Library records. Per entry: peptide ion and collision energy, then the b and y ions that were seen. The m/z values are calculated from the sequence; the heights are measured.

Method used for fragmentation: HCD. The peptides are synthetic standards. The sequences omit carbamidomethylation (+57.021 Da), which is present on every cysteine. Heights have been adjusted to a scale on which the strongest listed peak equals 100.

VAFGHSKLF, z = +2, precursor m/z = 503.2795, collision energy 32
166.086 [73] [y1] 171.113 [71] [b2] 279.170 [22] [y2] 316.182 [31] [y5 2+] 318.181 [4] [b3] 344.692 [36] [y6 2+] 364.198 [5] [b7 2+] 407.265 [31] [y3] 418.227 [100] [y7 2+] 420.740 [13] [b8 2+]
453.745 [67] [y8 2+] 494.297 [29] [y4] 512.262 [15] [b5] 599.294 [21] [b6] 631.356 [33] [y5] 688.378 [52] [y6] 727.389 [43] [b7] 835.446 [53] [y7] 840.473 [13] [b8] 906.483 [31] [y8]

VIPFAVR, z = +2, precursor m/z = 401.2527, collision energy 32
175.119 [37] [y1] 213.160 [11] [b2] 274.187 [7] [y2] 295.176 [45] [y5 2+] 345.224 [48] [y3] 492.293 [81] [y4] 589.346 [100] [y5]

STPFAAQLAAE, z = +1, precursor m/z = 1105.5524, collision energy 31
148.060 [16] [y1] 219.098 [35] [y2] 286.140 [6] [b3] 290.135 [18] [y3] 403.219 [26] [y4] 433.208 [52] [b4] 504.245 [89] [b5] 531.277 [45] [y5] 575.282 [82] [b6] 602.314 [19] [y6]
703.341 [95] [b7] 816.425 [100] [b8] 887.462 [45] [b9] 917.473 [63] [y9] 958.499 [13] [b10]

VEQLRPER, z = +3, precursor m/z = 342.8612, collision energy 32
175.119 [43] [y1] 229.118 [2] [b2] 279.161 [6] [y4 2+] 304.162 [2] [y2] 335.703 [12] [y5 2+] 399.733 [45] [y6 2+] 401.214 [65] [y3] 464.254 [100] [y7 2+]

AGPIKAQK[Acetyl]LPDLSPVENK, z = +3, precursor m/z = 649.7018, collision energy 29
129.066 [2] [b2] 147.113 [2] [y1] 226.119 [6] [b3] 261.156 [9] [y2] 293.663 [2] [y5 2+] 339.203 [7] [b4] 390.198 [6] [y3] 418.753 [30] [b8 2+] 467.298 [5] [b5] 475.295 [4] [b9 2+]
489.267 [1] [y4] 499.761 [48] [y9 2+] 538.335 [5] [b6] 556.303 [3] [y10 2+] 581.335 [2] [b11 2+] 586.320 [41] [y5] 666.393 [10] [b7] 673.352 [23] [y6] 681.393 [1] [b13 2+] 786.436 [20] [y7]
836.499 [39] [b8] 861.493 [1] [y15 2+] 901.463 [13] [y8] 910.020 [2] [y16 2+] 949.583 [27] [b9] 998.515 [100] [y9] 1111.599 [3] [y10]

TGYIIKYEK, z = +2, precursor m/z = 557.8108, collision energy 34
147.113 [30] [y1] 159.076 [31] [b2] 276.155 [14] [y2] 322.140 [87] [b3] 397.245 [14] [y6 2+] 435.224 [19] [b4] 439.219 [51] [y3] 478.776 [36] [y7 2+] 507.287 [29] [y8 2+] 548.308 [4] [b5]
567.314 [54] [y4] 680.398 [100] [y5] 793.482 [80] [y6] 839.466 [9] [b7] 956.545 [23] [y7] 968.509 [5] [b8] 1013.567 [17] [y8]

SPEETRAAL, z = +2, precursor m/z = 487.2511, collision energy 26
132.102 [29] [y1] 185.092 [24] [b2] 203.139 [8] [y2] 314.135 [12] [b3] 386.185 [5] [b7 2+] 421.704 [36] [b8 2+] 430.277 [4] [y4] 443.177 [6] [b4] 443.735 [100] [y8 2+] 531.325 [17] [y5]
660.367 [33] [y6] 789.410 [58] [y7] 842.400 [49] [b8] 886.463 [5] [y8]

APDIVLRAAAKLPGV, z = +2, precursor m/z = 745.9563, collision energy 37
169.097 [3] [b2] 175.108 [3] [y2] 272.160 [100] [y3] 284.124 [11] [b3] 385.245 [7] [y4] 397.208 [4] [b4] 418.753 [1] [b8 2+] 496.277 [4] [b5] 553.838 [2] [b11 2+] 610.380 [15] [b12 2+]
765.462 [3] [b7] 836.499 [2] [b8] 907.536 [8] [b9] 978.573 [9] [b10] 1094.704 [3] [y11] 1106.668 [41] [b11] 1207.788 [2] [y12] 1219.752 [24] [b12] 1322.815 [2] [y13]

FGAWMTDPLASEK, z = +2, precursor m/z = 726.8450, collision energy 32
147.113 [6] [y1] 205.097 [60] [b2] 276.134 [28] [b3] 363.187 [23] [y3] 434.225 [37] [y4] 462.214 [14] [b4] 547.309 [3] [y5] 589.282 [2] [y10 2+] 593.254 [6] [b5] 644.361 [100] [y6]
694.302 [1] [b6] 759.388 [18] [y7] 809.329 [1] [b7] 860.436 [61] [y8] 991.477 [62] [y9] 1177.556 [18] [y10] 1248.593 [3] [y11] 1305.614 [5] [y12]

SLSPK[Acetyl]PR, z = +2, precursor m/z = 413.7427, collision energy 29
175.119 [2] [y1] 201.123 [45] [b2] 270.169 [66] [y4 2+] 272.172 [23] [y2] 288.155 [8] [b3] 313.685 [28] [y5 2+] 442.277 [13] [y3] 539.330 [83] [y4] 626.362 [100] [y5]

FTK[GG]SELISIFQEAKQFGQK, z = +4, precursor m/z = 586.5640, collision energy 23
249.123 [1] [b2] 354.172 [1] [b5 2+] 410.714 [7] [b6 2+] 467.256 [7] [b7 2+] 468.251 [1] [y8 2+] 470.917 [4] [y12 3+] 508.612 [8] [y13 3+] 510.772 [3] [b8 2+] 532.280 [3] [y9 2+] 546.307 [1] [y14 3+]
567.314 [1] [b9 2+] 578.293 [1] [b4] 605.814 [24] [y10 2+] 607.320 [1] [y5] 662.356 [16] [y11 2+] 699.044 [3] [y17 3+] 705.872 [100] [y12 2+] 732.727 [1] [y18 3+] 733.048 [2] [b18 3+] 762.414 [19] [y13 2+]
818.956 [3] [y14 2+] 820.420 [29] [b6] 933.504 [4] [b7] 1020.536 [1] [b8]

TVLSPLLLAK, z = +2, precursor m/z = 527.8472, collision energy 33
147.113 [10] [y1] 201.123 [86] [b2] 218.150 [9] [y2] 314.207 [8] [b3] 327.731 [21] [y6 2+] 331.234 [18] [y3] 371.247 [2] [y7 2+] 444.318 [14] [y4] 557.402 [4] [y5] 654.455 [53] [y6]
741.487 [48] [y7] 854.571 [100] [y8] 908.582 [2] [b9]